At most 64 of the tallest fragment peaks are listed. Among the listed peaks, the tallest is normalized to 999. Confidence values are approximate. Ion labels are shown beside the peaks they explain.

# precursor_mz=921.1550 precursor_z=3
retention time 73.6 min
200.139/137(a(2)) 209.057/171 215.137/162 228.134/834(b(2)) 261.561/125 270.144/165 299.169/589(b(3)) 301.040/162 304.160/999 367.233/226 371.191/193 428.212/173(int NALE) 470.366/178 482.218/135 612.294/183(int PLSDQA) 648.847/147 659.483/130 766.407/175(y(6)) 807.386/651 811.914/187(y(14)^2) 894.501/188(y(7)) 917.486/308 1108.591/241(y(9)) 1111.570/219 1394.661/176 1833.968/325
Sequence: INALESSLTPLSDQALVDKTQDFKK - fairly high
Formula: C121H201N31O42; Theoretical neutral mass: 2760.4545 Da; Precursor mass error: -4.1 ppm; Bond coverage: 6 of 24; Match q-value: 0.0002; From protein: Protein translocase subunit SecA (secA, A0A0K2G7Q5); Residues: 28-52; Organism: Nitrospira moscoviensis; Measured neutral mass: 2760.443 Da

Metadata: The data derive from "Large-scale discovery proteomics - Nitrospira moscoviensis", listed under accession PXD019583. This sample is of Nitrospira moscoviensis origin. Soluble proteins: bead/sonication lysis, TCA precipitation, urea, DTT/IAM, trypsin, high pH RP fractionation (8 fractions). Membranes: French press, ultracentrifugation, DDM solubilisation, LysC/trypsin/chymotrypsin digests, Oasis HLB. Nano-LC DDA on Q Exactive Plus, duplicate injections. Sample conditions: run type: fraction series; strain: M-1; genome: NZ_CP011801.1; material: cells; medium: NOB mineral salts medium with nitrite; setting: membrane bioreactor, steady state; extract: soluble protein fraction, high pH reversed-phase fractionated; fraction: high pH fraction 6. Peptides were generated by digestion with trypsin.